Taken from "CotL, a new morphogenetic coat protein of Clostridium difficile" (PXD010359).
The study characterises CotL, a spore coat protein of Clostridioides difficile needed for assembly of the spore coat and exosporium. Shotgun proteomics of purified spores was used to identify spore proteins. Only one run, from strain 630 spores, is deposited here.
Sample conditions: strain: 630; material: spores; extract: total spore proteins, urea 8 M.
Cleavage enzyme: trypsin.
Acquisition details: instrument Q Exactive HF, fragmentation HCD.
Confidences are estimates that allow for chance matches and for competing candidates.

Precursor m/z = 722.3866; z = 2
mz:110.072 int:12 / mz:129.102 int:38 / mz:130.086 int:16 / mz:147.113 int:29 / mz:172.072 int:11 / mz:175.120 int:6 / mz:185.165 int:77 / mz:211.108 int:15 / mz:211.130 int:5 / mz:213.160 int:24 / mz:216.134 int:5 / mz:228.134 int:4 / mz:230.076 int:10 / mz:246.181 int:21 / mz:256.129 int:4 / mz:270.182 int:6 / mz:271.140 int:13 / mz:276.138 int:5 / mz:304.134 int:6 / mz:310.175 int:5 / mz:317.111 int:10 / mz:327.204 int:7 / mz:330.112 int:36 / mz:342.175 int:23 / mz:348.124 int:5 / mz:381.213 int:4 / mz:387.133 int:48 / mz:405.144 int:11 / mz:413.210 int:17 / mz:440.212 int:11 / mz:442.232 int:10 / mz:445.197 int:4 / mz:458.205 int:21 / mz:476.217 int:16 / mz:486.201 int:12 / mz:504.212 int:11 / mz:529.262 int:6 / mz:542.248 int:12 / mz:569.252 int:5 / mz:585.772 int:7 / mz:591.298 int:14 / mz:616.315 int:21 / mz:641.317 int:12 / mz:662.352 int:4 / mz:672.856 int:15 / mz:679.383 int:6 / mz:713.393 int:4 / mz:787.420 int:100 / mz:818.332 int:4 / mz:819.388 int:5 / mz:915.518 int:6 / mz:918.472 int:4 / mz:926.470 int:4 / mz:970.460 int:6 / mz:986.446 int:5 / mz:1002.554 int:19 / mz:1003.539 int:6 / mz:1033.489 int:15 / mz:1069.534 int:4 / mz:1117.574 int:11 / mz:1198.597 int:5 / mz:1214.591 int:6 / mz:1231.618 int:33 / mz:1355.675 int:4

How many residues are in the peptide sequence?
Number of residues: 13.

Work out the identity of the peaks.
y1-H2O+ at 129.102, y1-NH3+ at 130.086, y1+ at 147.113, a2+ at 185.165, b2+ at 213.160, int(SK) at 216.134, int(IN) at 228.134, int(ND) at 230.076, y2+ at 246.181, b3-NH3+ at 310.175, int(NDS) at 317.111, b3+ at 327.204, b4+ at 442.232, int(VTDE) at 445.197, b5+ at 529.262, int(PVTDE) at 542.248, y5+ at 591.298, y11++ at 616.315, int(PVTDEV) at 641.317, y12++ at 672.856, y7+ at 787.420, y8+ at 915.518, y9+ at 1002.554, y10+ at 1117.574, b11+ at 1198.597, y11-NH3+ at 1214.591, y11+ at 1231.618

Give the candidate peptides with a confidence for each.
VINDSKPVTDEVK (prob. 0.99)